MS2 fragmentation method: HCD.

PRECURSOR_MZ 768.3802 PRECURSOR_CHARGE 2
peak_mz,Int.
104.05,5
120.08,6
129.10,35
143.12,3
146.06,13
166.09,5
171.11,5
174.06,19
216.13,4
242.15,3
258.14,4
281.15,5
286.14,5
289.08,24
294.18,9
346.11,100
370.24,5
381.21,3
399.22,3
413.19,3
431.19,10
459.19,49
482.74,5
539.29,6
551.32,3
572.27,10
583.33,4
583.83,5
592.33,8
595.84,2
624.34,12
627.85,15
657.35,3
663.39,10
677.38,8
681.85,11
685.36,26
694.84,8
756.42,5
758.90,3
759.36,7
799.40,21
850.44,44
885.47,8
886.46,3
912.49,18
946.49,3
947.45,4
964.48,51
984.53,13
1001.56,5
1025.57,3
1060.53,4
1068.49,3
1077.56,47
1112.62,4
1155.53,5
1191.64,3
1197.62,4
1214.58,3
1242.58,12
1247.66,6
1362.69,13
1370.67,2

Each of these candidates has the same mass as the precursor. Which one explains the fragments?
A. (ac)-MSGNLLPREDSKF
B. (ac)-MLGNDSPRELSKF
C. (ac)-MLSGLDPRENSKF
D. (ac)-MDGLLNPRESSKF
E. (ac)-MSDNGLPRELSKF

Which one? D, (ac)-MDGLLNPRESSKF. Matched b and y ions: 9 for A, 9 for B, 10 for C, 20 for D and 9 for E.

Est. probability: 99%
Peak assignments:
m/z 104.05: imm(M)
m/z 120.08: imm(F)
m/z 143.12: internal GL-28
m/z 146.06: a1
m/z 166.09: y1
m/z 171.11: internal GL
m/z 174.06: b1
m/z 216.13: internal SK
m/z 286.14: internal DGL
m/z 289.08: b2
m/z 294.18: y2
m/z 346.11: b3
m/z 381.21: y3
m/z 399.22: internal DGLL
m/z 431.19: a4
m/z 459.19: b4
m/z 482.74: y8^2+
m/z 539.29: y9^2+
m/z 572.27: b5
m/z 624.34: y11^2+
m/z 681.85: y12^2+
m/z 685.36: internal PRESSK
m/z 850.44: y7
m/z 947.45: y8-17
m/z 964.48: y8
m/z 1060.53: y9-17
m/z 1077.56: y9
m/z 1155.53: b10
m/z 1214.58: a11
m/z 1242.58: b11
m/z 1247.66: y11
m/z 1362.69: y12
m/z 1370.67: b12